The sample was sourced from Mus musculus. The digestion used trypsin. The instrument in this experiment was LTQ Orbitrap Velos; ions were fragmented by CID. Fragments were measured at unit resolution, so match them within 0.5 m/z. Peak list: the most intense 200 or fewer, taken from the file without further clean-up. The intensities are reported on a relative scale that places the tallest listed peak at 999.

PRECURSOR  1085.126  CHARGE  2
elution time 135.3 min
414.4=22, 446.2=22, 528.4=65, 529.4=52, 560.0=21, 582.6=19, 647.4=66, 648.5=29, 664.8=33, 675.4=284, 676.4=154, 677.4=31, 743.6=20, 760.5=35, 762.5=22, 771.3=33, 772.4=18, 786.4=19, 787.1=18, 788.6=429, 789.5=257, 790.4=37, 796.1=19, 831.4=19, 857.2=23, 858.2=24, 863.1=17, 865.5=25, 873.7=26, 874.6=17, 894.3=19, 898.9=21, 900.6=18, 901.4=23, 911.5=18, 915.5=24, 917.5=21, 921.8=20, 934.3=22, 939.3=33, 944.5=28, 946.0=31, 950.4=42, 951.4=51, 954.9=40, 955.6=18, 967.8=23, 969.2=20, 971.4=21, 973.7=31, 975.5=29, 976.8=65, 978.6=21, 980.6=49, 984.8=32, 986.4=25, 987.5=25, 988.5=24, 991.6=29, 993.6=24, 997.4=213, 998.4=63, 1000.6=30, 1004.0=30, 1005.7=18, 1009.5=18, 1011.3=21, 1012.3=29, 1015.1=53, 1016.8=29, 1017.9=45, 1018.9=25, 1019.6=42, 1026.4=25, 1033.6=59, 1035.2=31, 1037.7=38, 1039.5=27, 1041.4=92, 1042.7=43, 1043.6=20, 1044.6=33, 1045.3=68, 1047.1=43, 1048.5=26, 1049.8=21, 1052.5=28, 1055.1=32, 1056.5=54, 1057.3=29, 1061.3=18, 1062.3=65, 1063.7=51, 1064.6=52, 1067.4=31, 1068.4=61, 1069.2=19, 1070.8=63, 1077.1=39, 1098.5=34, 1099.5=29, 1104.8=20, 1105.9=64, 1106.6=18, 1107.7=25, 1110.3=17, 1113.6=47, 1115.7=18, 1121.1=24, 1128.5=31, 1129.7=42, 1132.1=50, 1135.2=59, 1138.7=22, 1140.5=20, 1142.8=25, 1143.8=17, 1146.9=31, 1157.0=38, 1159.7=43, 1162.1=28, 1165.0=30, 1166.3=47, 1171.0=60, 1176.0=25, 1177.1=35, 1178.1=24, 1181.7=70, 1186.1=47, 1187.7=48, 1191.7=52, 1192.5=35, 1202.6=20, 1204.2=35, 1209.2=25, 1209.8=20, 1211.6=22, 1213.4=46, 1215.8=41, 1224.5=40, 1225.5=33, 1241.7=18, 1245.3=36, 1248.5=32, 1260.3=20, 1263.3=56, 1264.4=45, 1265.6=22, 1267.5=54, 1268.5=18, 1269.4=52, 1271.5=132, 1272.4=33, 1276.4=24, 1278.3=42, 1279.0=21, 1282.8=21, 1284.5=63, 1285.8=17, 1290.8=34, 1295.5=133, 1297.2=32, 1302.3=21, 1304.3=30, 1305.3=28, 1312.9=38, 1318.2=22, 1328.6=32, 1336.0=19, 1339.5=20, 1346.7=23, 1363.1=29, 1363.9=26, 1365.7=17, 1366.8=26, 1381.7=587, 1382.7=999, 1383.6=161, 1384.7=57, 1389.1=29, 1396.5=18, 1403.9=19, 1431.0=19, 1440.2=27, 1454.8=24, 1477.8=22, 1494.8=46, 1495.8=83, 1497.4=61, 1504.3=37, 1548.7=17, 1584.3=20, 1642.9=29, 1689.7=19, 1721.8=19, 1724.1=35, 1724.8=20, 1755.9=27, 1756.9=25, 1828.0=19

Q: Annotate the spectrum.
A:
446.2 y4
944.5 y9
1041.4 y10
1098.5 y11
1381.7 y13
1494.8 y14
1755.9 y16
675.4 b4
788.6 b5
1128.5 b8
771.3 b5-NH3
676.4 b4 13C
772.4 b5-NH3 13C
789.5 b5 13C
1099.5 y11 13C
1756.9 y16 13C

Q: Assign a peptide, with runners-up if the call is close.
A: [TMT6plex]-LANFIPWGPASIQVALSR
Confidence: 99%
Other contenders: -

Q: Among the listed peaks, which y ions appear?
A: y4, y9, y10, y11, y13, y14 and y16.

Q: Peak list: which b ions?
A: b4, b5 and b8.

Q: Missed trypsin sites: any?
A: No site was missed.

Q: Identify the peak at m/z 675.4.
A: m/z 675.4 is b4: the first 4 residues (LANF), charge 1+.